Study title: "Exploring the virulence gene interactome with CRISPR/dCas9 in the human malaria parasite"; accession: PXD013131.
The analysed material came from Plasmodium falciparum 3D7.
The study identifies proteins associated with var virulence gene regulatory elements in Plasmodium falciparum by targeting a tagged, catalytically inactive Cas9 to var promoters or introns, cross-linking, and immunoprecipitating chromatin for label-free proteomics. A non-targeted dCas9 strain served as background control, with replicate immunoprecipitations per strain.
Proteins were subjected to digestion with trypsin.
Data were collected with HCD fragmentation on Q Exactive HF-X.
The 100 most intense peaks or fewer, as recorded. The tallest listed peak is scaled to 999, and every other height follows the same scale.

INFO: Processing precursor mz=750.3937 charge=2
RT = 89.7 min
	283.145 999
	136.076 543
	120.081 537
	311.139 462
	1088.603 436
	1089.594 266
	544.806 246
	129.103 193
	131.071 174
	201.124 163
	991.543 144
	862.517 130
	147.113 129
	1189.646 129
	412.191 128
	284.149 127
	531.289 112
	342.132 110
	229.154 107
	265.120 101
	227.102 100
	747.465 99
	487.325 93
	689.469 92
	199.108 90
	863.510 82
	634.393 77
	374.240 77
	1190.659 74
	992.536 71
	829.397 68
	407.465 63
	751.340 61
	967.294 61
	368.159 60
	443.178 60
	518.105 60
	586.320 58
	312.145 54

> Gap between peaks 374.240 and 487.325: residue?
gap=113.085; residue=leucine or isoleucine (L/I); residue mass=113.084

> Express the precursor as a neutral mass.
M = (m/z − 1.00728) × 2 = 1498.773 Da.

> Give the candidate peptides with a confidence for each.
FYTPEDLFLNIK, confident, 99%

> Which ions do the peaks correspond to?
120.081 = imm. F; 129.103 = y1-H2O; 136.076 = imm. Y; 147.113 = y1; 199.108 = internal TP; 227.102 = internal PE; 265.120 = internal YT; 283.145 = a2; 284.149 = a2 iso1; 311.139 = b2; 312.145 = b2 iso1; 342.132 = internal PED; 374.240 = y3; 412.191 = b3; 443.178 = internal TPED; 487.325 = y4; 544.806 = y9++; 586.320 = y10-H2O++; 634.393 = y5; 747.465 = y6; 862.517 = y7; 991.543 = y8; 1088.603 = y9; 1189.646 = y10; 1190.659 = y10 iso1

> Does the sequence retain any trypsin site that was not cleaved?
None present.

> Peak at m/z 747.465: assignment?
The peak at m/z 747.465 comes from y6, that is, the last 6 residues (LFLNIK), charge 1+.

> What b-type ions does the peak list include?
b2 and b3.

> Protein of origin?
Bifunctional polynucleotide phosphatase/kinase (PF3D7_1363200, Q8ID74), residues 213 to 224.